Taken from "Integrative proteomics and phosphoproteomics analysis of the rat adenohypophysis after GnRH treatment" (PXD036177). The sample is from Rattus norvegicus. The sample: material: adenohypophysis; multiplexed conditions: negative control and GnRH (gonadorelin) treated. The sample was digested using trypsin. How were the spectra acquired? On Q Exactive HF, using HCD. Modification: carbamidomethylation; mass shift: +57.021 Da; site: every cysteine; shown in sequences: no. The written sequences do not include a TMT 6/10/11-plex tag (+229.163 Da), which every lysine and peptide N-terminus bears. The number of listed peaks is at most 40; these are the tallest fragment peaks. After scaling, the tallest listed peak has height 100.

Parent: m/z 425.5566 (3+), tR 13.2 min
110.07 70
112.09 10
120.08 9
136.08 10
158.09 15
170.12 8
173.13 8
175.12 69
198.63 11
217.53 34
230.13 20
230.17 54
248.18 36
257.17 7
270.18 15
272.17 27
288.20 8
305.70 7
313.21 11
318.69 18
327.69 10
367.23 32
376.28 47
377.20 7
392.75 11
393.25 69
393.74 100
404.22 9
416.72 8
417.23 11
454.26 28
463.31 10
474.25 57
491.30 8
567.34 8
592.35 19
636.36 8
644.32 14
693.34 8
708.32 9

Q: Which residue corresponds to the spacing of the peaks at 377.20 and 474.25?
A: The peaks are 97.05 apart, matching proline (P) with residue mass 97.05.

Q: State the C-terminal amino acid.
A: Arginine (R).

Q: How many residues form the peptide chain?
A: It has 9 residues.

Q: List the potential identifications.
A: HSISM[Oxidation]PAMR (99%)

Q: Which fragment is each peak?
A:
110.07	imm H
112.09	imm R-NH3
158.09	y1-NH3
175.12	y1
230.17	tag ion
318.69	b4-H2O++
327.69	b4++
367.23	b1
377.20	y3
404.22	precursor-CH4SO+++
454.26	b2
474.25	y4
567.34	b3
636.36	b4-H2O
644.32	y6-CH4SO
708.32	y6

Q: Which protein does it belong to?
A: Tumor protein D52 (Tpd52, A0ABK0LBP7), residues 282 to 290; number of other genes with the same peptide: 1.

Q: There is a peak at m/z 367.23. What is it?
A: m/z 367.23, ion b1, the first residue (H), charge 1+.

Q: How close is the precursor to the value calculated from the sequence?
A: From the calculated m/z, 425.5564, an error of +0.4 ppm follows.

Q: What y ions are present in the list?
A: y1, y3, y4 and y6.